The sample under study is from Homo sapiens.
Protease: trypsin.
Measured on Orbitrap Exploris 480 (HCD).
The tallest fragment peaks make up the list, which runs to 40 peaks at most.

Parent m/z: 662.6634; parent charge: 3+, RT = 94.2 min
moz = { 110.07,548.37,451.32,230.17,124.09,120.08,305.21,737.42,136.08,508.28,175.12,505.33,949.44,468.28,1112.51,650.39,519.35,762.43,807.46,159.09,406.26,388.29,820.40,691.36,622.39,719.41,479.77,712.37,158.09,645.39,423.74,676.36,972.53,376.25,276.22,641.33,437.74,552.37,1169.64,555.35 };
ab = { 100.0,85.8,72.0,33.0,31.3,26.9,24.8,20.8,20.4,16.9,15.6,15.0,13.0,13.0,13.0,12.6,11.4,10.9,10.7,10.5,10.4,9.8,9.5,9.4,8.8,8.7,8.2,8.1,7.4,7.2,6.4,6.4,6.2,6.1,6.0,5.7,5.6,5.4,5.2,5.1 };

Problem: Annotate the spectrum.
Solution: 175.12 is y1, 691.36 is y7, 820.40 is y8, 949.44 is y9, 1112.51 is y10, 406.26 is b1, 519.35 is b2, 650.39 is b3, 737.42 is b4, 437.74 is b5 2+, 158.09 is y1-NH3, 719.41 is b4-H2O, 622.39 is a3, 110.07 is imm. H, 136.08 is imm. Y, 305.21 is cleaved tag

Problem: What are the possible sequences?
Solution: (tmtpro)-TLMSHYEEAMGLSGR
How sure: 99%

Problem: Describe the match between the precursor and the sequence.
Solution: Error in ppm: +0.6 (calculated m/z 662.6630).

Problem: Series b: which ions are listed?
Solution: b1, b2, b3, b4 and b5.

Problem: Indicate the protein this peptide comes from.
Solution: NFATC2-interacting protein (NFATC2IP, Q8NCF5), residues 373 to 387.